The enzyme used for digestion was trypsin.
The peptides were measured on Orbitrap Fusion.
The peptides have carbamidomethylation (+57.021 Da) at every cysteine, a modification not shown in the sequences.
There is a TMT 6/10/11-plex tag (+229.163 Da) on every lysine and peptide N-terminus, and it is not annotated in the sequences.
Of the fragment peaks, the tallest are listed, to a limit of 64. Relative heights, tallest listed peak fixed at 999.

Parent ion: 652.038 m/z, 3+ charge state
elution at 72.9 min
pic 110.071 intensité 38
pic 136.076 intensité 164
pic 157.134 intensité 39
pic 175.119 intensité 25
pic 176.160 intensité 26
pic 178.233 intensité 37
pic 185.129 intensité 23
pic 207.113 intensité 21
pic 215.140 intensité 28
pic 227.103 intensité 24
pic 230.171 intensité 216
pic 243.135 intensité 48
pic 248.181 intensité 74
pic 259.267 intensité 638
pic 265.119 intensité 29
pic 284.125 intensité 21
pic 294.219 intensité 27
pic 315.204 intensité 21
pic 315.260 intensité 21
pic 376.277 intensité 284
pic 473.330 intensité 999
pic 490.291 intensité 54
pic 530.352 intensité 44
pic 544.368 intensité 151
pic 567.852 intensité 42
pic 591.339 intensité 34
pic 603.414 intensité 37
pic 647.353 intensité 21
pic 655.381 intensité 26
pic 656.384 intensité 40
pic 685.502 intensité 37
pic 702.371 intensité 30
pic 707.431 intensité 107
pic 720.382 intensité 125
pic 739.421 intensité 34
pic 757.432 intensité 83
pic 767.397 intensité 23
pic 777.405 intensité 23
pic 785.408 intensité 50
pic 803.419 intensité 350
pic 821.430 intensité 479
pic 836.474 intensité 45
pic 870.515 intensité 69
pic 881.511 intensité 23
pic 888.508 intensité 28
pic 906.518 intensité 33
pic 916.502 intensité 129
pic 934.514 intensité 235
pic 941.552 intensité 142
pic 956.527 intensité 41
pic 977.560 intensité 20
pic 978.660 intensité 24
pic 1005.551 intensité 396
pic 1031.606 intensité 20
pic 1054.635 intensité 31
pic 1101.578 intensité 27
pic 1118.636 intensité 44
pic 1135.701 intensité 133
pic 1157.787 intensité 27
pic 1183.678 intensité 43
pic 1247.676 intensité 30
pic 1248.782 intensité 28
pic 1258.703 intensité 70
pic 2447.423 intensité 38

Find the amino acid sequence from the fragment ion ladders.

In neutral form, the 3+ precursor at m/z 652.038 has a mass of 1953.092 Da.

From the C-terminus, the y series, with water plus one proton (19.018) as its origin:
y1 376.277: +357.259 = K(+229.16)
y2 473.330: +97.053 = P
y3 544.368: +71.038 = A
y4 707.431: +163.063 = Y
y5 836.474: +129.043 = E
MH+ exceeds the last y ion by 1117.63, corresponding to a stretch that the mass alone does not identify

From the N-terminus, the b series, with one proton (1.007) as its origin:
b2 490.291: +489.284 = a gap, perhaps L/I + M(+15.99), or P + Y, after taking off the terminal +229.16
b3 591.339: +101.048 = T
b4 720.382: +129.043 = E
b5 821.430: +101.048 = T
b6 934.514: +113.084 = L/I
b7 1005.551: +71.037 = A
b8 1118.636: +113.085 = L/I
b9 1247.676: +129.040 = E

Putting the steps together: <489.284>TETLALEYAPK. This is not a full sequence. Each L may be isoleucine.

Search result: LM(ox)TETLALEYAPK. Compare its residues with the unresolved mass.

- (tmt)-LM(ox): calculated 489.282, observed 489.284
Total: 1953.090 Da calculated, 1953.092 Da from the precursor.

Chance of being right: 99%
Identified fragments: 136.076 is Y immonium; 157.134 is int LA-CO; 185.129 is int LA; 215.140 is int TL; 230.171 is whole tag; 243.135 is int LE; 315.260 is a1; 376.277 is y1; 473.330 is y2; 490.291 is b2; 544.368 is y3; 591.339 is b3; 656.384 is b4-CH4SO; 702.371 is b4-H2O; 707.431 is y4; 720.382 is b4; 757.432 is b5-CH4SO; 803.419 is b5-H2O; 821.430 is b5; 836.474 is y5; 870.515 is b6-CH4SO; 906.518 is a6; 916.502 is b6-H2O; 934.514 is b6; 941.552 is b7-CH4SO; 977.560 is precursor++; 1005.551 is b7; 1054.635 is b8-CH4SO; 1118.636 is b8; 1183.678 is b9-CH4SO; 1247.676 is b9